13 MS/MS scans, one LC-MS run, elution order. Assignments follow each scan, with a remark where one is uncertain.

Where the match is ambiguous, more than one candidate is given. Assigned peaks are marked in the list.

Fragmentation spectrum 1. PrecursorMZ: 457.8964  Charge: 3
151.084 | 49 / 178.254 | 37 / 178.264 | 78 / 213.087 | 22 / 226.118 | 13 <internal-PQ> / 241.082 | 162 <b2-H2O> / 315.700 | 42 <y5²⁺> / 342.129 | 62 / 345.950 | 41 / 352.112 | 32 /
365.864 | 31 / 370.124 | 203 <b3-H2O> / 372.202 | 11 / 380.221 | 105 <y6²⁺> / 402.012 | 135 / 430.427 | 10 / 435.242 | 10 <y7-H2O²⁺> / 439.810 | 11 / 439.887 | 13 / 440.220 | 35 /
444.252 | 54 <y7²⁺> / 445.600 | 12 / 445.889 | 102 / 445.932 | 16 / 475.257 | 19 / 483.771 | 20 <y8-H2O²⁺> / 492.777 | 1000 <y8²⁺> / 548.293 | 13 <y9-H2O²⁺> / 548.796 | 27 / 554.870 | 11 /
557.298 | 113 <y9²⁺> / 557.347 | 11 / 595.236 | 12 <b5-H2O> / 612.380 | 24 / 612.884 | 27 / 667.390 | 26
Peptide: EEEPQENQKKL
Confidence in the match: confident, 98%
Mass error: -0.3 ppm | Matched intensity: 68% | Organism: Homo sapiens

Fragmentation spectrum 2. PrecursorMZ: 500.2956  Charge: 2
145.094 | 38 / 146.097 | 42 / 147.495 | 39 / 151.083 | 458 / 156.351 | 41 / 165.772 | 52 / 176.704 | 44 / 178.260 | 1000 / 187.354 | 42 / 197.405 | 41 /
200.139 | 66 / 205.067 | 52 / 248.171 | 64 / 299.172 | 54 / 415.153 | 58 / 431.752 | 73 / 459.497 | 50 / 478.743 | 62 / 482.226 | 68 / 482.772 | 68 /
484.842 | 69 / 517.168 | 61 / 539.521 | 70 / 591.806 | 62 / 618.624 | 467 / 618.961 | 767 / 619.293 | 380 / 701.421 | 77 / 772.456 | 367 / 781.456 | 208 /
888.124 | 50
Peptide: no reliable match

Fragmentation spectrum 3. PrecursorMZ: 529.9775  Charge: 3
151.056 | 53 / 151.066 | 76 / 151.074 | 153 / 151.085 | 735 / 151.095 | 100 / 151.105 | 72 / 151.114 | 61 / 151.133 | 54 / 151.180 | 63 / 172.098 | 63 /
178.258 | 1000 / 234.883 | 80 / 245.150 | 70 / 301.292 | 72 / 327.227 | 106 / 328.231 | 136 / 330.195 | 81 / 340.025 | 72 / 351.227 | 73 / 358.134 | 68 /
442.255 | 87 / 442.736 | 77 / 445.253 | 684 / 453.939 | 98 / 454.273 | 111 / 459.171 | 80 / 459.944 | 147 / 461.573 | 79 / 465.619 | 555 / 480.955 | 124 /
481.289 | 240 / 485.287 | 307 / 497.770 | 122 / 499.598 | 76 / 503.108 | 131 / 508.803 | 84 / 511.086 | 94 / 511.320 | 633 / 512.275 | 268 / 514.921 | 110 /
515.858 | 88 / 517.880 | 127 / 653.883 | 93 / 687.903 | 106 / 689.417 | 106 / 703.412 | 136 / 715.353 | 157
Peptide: unknown

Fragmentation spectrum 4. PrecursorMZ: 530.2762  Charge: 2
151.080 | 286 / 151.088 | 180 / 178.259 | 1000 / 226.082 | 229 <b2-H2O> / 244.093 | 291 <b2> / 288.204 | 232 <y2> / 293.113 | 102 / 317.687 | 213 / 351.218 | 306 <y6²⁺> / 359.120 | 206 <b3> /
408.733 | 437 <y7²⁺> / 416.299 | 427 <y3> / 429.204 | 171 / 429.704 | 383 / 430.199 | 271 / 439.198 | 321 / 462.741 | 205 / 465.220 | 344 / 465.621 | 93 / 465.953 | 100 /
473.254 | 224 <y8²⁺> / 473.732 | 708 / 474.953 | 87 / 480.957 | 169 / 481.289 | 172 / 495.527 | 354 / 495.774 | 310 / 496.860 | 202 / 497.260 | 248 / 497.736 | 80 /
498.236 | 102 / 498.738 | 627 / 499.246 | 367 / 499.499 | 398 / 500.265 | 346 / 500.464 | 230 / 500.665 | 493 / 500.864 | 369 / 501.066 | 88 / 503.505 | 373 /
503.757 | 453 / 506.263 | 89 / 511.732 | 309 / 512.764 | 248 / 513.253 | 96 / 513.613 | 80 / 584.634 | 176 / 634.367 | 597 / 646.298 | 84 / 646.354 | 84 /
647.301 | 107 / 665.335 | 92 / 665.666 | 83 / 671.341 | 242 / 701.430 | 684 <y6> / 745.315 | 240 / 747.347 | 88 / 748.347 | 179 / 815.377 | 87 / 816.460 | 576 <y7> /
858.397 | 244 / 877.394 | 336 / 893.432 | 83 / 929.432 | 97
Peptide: NEDGDIKRI
Confidence in the match: probable, 90%
Mass error: +2.1 ppm | Matched intensity: 21% | Organism: Homo sapiens

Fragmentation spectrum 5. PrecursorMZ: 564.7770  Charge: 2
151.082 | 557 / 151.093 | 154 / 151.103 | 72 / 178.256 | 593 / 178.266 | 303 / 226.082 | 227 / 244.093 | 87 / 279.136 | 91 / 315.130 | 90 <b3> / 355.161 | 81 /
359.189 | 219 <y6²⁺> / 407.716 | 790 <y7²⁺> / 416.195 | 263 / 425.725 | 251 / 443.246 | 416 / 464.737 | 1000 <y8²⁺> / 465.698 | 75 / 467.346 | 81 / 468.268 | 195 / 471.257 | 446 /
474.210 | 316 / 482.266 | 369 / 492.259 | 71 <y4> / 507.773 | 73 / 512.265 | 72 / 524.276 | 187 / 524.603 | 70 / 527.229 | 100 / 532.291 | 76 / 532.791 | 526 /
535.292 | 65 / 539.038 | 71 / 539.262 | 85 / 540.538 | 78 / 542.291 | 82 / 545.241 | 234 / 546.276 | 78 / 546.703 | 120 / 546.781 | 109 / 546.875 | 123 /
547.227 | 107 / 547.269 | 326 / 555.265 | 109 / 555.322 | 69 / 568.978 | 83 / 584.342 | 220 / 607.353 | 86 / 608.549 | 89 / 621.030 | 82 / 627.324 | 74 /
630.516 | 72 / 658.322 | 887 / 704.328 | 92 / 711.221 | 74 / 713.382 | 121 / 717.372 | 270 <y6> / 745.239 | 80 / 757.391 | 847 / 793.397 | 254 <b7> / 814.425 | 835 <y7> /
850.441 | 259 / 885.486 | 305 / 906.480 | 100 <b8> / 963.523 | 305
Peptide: AENPPQRLGM(ox)
Confidence in the match: probable, 95%
Mass error: +0.1 ppm | Matched intensity: 25%
Another precursor seems to contribute: NEKVIEHIM(ox) (2+, m/z 564.79): b2 244.093; y2 279.136; y3 416.195; b4 471.257; y4 545.241; b5 584.342; y5 658.322; b6 713.382; y6 757.391; b7 850.441; y7 885.486; b8 963.523

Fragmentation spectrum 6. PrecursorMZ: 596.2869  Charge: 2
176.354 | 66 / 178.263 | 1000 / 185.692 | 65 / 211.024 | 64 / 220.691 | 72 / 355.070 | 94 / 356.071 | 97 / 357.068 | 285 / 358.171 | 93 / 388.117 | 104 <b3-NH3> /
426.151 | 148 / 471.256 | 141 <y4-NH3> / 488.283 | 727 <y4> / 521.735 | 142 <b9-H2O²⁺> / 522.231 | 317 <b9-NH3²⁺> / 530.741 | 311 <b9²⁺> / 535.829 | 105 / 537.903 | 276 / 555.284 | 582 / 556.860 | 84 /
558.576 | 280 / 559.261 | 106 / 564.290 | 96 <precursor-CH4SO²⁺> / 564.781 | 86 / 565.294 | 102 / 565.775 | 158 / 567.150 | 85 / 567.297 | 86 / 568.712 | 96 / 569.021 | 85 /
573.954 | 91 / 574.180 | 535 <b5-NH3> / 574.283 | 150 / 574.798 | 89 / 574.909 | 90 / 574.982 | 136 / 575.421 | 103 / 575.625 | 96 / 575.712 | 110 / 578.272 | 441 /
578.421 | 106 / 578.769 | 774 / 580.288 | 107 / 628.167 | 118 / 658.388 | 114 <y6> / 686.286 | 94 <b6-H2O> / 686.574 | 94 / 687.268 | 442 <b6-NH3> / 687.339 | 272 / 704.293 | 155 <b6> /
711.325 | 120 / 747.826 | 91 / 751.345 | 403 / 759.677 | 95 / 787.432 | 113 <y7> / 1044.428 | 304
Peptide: QEM(ox)EGLKNNL
Confidence in the match: probable, 85%
Not ruled out: none of these - unlikely, 15%
Mass error: -0.7 ppm | Matched intensity: 29% | Organism: Homo sapiens

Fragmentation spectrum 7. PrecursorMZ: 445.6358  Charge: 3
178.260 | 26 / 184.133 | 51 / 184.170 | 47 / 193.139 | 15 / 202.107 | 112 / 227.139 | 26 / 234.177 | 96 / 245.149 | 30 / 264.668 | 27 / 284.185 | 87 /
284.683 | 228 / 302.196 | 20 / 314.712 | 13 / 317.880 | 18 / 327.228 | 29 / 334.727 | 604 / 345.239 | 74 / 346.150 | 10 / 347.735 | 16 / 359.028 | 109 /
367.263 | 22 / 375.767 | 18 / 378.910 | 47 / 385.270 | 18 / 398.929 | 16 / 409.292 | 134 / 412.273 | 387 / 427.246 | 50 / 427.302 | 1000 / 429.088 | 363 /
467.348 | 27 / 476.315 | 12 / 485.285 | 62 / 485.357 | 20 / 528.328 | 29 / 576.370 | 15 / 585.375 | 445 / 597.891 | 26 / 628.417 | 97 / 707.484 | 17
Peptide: no peptide assigned

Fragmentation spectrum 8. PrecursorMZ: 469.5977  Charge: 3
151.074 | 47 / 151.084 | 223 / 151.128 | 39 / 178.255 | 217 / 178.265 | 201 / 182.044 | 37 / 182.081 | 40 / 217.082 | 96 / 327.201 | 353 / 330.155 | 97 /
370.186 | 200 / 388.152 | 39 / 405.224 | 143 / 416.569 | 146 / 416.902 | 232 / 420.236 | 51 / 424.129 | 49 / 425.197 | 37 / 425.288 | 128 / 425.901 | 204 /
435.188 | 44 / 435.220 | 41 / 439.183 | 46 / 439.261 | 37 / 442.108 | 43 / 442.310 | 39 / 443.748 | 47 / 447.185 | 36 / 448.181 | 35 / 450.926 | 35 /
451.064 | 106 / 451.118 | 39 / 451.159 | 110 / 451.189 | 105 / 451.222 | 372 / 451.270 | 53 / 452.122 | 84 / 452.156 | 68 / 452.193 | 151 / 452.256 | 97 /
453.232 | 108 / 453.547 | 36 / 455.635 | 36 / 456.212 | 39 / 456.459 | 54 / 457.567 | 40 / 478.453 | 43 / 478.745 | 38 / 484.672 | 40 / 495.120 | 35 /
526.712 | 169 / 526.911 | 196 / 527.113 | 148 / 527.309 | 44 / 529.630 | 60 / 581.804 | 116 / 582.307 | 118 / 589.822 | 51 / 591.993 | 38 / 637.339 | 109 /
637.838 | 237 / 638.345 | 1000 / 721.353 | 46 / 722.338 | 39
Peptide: no reliable match

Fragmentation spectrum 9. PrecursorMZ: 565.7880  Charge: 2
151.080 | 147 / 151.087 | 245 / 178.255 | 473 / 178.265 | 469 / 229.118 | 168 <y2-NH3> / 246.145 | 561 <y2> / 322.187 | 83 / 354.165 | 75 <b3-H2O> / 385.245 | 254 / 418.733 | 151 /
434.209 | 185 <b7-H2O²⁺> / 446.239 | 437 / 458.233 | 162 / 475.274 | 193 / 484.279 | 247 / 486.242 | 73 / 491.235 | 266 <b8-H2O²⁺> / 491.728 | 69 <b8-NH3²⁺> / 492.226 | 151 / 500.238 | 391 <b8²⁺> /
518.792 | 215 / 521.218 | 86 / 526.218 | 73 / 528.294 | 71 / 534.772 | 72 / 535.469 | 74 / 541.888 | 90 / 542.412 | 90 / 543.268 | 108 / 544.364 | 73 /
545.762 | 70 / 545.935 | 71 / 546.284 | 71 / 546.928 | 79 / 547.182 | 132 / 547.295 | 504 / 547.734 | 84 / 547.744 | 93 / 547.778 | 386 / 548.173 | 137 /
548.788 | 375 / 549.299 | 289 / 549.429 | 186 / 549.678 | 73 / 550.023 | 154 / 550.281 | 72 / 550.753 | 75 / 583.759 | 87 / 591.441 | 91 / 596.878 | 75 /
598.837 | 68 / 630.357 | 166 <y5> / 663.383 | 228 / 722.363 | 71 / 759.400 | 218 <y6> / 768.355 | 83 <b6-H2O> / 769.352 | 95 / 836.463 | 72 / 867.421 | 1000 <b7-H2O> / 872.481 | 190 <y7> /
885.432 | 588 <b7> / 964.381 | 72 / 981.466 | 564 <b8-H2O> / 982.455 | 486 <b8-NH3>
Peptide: EEIEREVNI
Confidence in the match: confident, 98%
Mass error: -0.1 ppm | Matched intensity: 39% | Organism: Homo sapiens

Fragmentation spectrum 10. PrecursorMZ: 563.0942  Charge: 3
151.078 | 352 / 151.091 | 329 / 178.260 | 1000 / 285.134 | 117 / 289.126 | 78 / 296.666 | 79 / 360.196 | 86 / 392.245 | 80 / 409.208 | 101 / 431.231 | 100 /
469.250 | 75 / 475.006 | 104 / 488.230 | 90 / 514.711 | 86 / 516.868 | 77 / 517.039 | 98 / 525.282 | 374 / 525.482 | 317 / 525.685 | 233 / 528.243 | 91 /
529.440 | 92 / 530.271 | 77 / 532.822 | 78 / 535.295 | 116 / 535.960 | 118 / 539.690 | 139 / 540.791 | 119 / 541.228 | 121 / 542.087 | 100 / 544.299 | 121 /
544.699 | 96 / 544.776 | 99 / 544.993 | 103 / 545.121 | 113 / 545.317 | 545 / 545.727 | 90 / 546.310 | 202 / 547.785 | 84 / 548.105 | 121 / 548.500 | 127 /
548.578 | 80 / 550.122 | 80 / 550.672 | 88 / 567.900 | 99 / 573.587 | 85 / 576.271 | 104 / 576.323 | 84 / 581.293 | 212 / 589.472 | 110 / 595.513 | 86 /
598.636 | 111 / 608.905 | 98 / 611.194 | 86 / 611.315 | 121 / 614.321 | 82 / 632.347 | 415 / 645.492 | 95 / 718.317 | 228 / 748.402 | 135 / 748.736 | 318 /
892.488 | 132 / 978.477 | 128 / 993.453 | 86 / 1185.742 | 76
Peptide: unidentified

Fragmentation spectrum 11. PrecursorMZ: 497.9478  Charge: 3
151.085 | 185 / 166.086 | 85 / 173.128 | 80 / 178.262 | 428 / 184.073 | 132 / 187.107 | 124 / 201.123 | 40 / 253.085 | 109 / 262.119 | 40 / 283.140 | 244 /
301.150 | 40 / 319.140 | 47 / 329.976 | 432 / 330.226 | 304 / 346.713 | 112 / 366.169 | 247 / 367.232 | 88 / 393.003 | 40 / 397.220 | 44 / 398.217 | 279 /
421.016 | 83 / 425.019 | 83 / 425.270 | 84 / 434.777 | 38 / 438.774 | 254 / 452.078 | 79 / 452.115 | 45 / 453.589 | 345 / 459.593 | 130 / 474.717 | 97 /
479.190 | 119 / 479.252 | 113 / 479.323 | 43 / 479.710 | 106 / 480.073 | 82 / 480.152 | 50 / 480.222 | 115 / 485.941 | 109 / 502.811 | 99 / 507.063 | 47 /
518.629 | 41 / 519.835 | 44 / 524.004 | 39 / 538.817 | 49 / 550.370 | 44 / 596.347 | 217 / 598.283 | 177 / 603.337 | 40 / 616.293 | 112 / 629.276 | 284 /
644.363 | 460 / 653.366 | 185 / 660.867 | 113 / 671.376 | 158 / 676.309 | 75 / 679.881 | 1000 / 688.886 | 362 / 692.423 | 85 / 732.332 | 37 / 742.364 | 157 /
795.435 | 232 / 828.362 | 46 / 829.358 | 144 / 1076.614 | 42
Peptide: no confident match

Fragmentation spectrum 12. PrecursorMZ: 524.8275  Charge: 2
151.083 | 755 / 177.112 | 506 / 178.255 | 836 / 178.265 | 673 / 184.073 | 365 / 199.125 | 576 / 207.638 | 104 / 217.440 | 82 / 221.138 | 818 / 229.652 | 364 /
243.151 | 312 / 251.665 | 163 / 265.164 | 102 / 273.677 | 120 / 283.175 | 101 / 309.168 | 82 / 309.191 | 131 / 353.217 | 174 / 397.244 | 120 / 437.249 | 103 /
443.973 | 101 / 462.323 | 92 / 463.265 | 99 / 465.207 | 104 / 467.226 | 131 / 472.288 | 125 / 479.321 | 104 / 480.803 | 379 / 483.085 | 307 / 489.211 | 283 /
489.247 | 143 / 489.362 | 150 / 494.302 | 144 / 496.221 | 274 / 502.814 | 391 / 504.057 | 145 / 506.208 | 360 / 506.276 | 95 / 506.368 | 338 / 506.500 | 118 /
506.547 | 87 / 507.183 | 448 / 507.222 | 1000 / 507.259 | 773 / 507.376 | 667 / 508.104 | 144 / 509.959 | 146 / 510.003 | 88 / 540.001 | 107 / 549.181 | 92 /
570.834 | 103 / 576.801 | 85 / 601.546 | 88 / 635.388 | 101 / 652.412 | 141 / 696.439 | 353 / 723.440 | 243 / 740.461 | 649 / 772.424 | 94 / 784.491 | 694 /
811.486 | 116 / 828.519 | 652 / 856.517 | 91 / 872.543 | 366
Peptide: no reliable match

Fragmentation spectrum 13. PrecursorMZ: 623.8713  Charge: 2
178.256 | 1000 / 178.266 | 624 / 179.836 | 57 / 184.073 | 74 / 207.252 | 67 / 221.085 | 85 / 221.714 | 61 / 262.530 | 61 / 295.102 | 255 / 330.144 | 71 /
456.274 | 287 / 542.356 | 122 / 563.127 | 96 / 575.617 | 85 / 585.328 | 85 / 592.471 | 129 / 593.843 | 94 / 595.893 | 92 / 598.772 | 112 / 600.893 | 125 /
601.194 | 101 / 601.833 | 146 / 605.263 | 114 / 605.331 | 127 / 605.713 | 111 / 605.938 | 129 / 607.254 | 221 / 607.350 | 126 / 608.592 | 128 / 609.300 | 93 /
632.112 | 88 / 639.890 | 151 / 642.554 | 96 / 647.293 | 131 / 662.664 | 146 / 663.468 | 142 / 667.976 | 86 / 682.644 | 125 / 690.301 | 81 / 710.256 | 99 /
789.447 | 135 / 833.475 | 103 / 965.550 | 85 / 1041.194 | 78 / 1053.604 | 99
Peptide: unassigned

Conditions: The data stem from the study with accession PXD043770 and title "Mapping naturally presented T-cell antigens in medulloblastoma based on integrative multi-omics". The specimen is from Homo sapiens. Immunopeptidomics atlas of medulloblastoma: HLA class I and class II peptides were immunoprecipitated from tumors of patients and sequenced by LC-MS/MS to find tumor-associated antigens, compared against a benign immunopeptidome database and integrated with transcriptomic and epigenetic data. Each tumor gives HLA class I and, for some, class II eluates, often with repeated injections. Conditions of this sample: material: brain tumor tissue; clinical group: medulloblastoma; extract: HLA class I immunoprecipitation (W6/32). Protease treatment was omitted before the peptides were measured. Mass spectrometer Orbitrap Fusion Lumos, fragmentation CID.